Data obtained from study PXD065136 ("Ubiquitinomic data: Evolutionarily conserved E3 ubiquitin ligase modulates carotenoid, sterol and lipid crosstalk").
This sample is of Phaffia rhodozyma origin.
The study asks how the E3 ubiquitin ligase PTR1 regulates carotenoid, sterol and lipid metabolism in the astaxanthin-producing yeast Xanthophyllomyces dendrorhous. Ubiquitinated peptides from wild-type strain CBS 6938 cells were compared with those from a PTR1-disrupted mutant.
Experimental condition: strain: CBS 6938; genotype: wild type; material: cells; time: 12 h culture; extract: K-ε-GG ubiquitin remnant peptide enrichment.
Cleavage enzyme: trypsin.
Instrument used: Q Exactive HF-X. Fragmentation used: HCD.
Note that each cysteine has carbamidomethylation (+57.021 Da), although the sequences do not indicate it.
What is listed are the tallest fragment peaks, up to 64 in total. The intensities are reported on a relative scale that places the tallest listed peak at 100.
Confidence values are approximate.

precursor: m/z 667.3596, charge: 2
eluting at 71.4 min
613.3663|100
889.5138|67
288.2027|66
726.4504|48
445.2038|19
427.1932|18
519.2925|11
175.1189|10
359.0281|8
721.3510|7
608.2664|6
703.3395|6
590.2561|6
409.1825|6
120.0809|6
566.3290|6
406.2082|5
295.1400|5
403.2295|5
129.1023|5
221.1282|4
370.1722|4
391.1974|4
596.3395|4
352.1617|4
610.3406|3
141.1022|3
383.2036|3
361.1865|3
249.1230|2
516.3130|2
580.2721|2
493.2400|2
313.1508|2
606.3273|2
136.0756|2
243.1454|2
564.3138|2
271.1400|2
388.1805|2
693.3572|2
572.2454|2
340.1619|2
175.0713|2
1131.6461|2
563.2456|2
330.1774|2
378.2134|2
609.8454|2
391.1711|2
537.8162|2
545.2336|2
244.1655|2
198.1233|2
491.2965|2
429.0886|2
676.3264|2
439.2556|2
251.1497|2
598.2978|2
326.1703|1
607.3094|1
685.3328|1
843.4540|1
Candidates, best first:
  DSK[GG]YLPLDLR | 99%
Modified residues: a diglycine remnant of ubiquitin on K3 | Calculated monoisotopic mass: 1332.7038 Da | Mass error: +0.7 ppm | Matched intensity: 81% | Protein's organism: Phaffia rhodozyma | Neutral mass: 1332.705 Da | Order not shown by the fragments: none
Fragment ions:
imm(Y): 136.0756
a2: 175.0713
y1: 175.1189
y2: 288.2027
internal-PLD: 326.1703
internal-SK[GG]: 330.1774
internal-K[GG]Y-CO: 378.2134
y3: 403.2295
internal-K[GG]Y: 406.2082
b3-H2O: 427.1932
internal-LPLD: 439.2556
b3: 445.2038
internal-SK[GG]Y: 493.2400
y4: 516.3130
internal-K[GG]YL: 519.2925
y8^2+: 566.3290
a4: 580.2721
b4-H2O: 590.2561
y5-NH3: 596.3395
internal-SK[GG]YL: 606.3273
b4: 608.2664
y9^2+: 609.8454
y5: 613.3663
a5: 693.3572
b5-H2O: 703.3395
b5: 721.3510
y6: 726.4504
y7: 889.5138
y8: 1131.6461